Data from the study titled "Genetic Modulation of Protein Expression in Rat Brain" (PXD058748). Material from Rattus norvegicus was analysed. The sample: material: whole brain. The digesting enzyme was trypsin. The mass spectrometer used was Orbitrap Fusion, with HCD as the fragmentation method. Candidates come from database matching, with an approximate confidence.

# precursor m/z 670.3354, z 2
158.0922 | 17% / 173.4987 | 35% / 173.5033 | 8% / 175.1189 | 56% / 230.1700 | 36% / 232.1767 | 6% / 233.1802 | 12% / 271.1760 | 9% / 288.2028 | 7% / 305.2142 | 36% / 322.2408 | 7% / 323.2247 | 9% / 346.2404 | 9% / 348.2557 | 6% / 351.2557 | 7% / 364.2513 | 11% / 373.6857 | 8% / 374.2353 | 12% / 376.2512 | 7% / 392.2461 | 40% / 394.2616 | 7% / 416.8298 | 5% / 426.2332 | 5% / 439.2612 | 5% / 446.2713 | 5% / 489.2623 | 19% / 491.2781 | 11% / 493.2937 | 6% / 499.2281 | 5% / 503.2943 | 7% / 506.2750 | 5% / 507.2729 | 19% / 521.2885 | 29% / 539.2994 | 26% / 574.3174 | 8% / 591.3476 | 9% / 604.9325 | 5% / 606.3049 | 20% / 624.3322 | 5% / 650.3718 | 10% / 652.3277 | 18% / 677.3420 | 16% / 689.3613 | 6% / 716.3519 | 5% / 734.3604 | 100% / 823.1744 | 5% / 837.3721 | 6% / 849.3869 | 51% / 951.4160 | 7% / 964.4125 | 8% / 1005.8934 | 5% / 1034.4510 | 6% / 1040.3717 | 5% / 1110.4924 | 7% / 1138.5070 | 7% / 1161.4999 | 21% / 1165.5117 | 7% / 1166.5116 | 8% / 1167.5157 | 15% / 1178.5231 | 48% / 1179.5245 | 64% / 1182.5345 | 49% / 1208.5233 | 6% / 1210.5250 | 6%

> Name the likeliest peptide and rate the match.
1) (+304.21)-ADDAC(+57.02)GGTLR: 0.99

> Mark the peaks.
y1 +R: 175.1189
y2 +L: 288.2028
y4 +GT: 446.2713
y5 +G: 503.2943
y7 +AC(+57.02): 734.3604
y8 +D: 849.3869
y9 +D: 964.4125
b1 +(+304.21)-A: 376.2512
b2 +D: 491.2781
b3 +D: 606.3049
b4 +A: 677.3420
b5 +C(+57.02): 837.3721
b7 +GG: 951.4160
y1-NH3: 158.0922
y2-NH3: 271.1760
y7-H2O: 716.3519
b8-H2O: 1034.4510
a1: 348.2557
tag ion: 305.2142

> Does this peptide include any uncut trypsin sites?
Missed cleavages: none.

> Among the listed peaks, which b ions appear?
b1, b2, b3, b4, b5 and b7.